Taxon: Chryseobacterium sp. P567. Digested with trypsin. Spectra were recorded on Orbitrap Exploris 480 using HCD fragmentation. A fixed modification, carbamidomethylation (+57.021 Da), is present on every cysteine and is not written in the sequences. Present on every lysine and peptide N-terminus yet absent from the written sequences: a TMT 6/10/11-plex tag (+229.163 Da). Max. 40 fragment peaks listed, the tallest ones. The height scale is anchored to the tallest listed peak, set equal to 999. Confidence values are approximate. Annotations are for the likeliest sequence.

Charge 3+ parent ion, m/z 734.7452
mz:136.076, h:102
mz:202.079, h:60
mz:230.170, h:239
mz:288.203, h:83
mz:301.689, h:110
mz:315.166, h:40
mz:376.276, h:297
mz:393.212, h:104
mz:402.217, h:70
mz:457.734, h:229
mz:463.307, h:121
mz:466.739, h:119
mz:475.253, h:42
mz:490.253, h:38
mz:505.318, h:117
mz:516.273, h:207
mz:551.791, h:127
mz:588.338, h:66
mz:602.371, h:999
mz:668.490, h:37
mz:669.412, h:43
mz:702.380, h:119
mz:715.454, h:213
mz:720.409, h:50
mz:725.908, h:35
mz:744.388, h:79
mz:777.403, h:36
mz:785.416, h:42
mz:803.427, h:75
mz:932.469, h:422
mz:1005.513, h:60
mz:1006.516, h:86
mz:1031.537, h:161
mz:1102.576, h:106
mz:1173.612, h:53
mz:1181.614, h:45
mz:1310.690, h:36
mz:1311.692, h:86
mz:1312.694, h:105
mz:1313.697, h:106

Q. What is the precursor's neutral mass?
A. By the relation M = (m/z − 1.00728) × 3, M is 2201.214 Da.

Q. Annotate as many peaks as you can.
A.
| m/z | ion |
|---|---|
| 376.276 | y1 |
| 505.318 | y2 |
| 602.371 | y3 |
| 301.689 | y3++ |
| 715.454 | y4 |
| 475.253 | b2 |
| 588.338 | b3 |
| 702.380 | b4 |
| 803.427 | b5 |
| 932.469 | b6 |
| 1031.537 | b7 |
| 1102.576 | b8 |
| 1173.612 | b9 |
| 785.416 | b5-H2O |
| 315.166 | internal-SNL |
| 230.170 | whole tag |

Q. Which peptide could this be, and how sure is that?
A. MNINTEVAASNLLPEK
Confidence: 0.99